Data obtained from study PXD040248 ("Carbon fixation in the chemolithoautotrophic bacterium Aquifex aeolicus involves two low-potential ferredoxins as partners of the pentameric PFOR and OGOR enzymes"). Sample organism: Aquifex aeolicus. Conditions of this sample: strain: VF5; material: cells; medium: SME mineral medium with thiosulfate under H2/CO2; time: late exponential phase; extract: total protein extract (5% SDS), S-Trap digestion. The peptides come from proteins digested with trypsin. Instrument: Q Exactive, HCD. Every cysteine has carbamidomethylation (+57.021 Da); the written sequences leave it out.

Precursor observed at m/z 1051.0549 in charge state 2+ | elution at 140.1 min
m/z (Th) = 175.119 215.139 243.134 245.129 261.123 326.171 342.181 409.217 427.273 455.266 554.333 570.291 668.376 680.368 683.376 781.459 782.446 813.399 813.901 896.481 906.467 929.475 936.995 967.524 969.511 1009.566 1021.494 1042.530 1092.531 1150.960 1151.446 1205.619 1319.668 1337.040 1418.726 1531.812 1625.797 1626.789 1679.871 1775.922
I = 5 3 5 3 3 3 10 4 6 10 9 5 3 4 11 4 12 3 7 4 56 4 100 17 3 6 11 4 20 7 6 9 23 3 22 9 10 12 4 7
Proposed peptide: LDPPFIVNLADPEATVYAR (99%)
Formula: C97H149N23O29 | Monoisotopic mass: 2100.0892 Da | Error: +2.9 ppm | Explained intensity: 79% | Backbone bonds with an ion: 12 of 18 | Source protein: Flagellar protein FliL (fliL, O67712) | Residues: 65-83 | Residues the ladder does not order: L1-D2, P4-F5, P12-E13, A14-V16, Y17-A18
Assigned peaks: y1 +R at 175.119 | y3 +YA at 409.217 | y6 +ATV at 680.368 | y8 +PE at 906.467 | y9 +D at 1021.494 | y10 +A at 1092.531 | y11 +L at 1205.619 | y12 +N at 1319.668 | y13 +V at 1418.726 | y14 +I at 1531.812 | y16 +PF at 1775.922 | y17 2+ +P at 936.995 | b3 +LDP at 326.171 | b5 +PF at 570.291 | b6 +I at 683.376 | b7 +V at 782.446 | b8 +N at 896.481 | b9 +L at 1009.566 | precursor-NH3 2+ at 1042.530 | int. PF at 245.129 | int. PPF at 342.181 | int. PPFI at 455.266 | int. PPFIV at 554.333 | int. PPFIVN at 668.376